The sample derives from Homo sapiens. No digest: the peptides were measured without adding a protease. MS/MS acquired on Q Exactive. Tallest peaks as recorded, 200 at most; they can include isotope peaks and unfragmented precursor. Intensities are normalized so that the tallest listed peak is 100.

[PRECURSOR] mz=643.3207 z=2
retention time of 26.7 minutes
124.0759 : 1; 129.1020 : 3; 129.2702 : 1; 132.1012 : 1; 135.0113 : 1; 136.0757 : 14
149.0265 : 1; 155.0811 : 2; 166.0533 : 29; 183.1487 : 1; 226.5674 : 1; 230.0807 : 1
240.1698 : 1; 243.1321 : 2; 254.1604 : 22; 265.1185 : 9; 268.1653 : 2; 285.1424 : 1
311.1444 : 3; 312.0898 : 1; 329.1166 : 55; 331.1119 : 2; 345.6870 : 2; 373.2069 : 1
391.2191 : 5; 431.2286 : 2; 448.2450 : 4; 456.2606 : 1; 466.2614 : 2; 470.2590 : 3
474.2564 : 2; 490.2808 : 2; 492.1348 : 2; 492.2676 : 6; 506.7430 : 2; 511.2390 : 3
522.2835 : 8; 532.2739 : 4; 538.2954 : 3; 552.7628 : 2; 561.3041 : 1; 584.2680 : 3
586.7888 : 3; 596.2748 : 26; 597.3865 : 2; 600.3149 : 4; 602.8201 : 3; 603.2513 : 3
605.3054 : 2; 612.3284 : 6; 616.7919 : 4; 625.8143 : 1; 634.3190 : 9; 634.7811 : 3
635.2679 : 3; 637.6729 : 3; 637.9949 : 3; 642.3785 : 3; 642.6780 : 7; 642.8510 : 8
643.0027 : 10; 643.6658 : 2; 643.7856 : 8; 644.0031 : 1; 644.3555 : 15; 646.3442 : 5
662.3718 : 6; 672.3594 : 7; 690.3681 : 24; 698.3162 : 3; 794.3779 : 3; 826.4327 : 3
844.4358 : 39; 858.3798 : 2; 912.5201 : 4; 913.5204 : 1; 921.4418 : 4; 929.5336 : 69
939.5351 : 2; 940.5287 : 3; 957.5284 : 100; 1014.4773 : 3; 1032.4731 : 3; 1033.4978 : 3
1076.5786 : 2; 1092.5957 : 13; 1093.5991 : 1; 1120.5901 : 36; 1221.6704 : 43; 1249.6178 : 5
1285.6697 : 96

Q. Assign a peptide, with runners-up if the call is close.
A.
  RPHTPTPGIYM(+15.99), 99%

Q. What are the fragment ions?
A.
957.53  b9
929.53  a9
329.12  y2
844.44  b8
1120.59  b10
166.05  y1
596.27  y5
690.37  b6
254.16  b2
136.08  immonium Y
1092.60  a10
634.32  precursor-H2O++
265.12  y2-CH4SO
672.36  b6-H2O
492.27  b4
662.37  a6
391.22  b3
532.27  y5-CH4SO
1032.47  y9
794.38  y7
1014.48  y9-H2O
826.43  b8-H2O
470.26  b9-H2O++
268.17  PGI internal
431.23  PGIY internal
155.08  PG internal
474.26  b4-H2O
345.69  b6++
373.21  b3-H2O
1093.60  a10 iso1

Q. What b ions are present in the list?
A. b2, b3, b4, b6, b8, b9 and b10.

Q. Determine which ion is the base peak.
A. m/z 957.5284 is due to b9, that is, the first 9 residues (RPHTPTPGI), charge 1+.

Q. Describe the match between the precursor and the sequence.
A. Expected m/z 643.3215; deviation -1.3 ppm.

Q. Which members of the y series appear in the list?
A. y1, y2, y5, y7 and y9.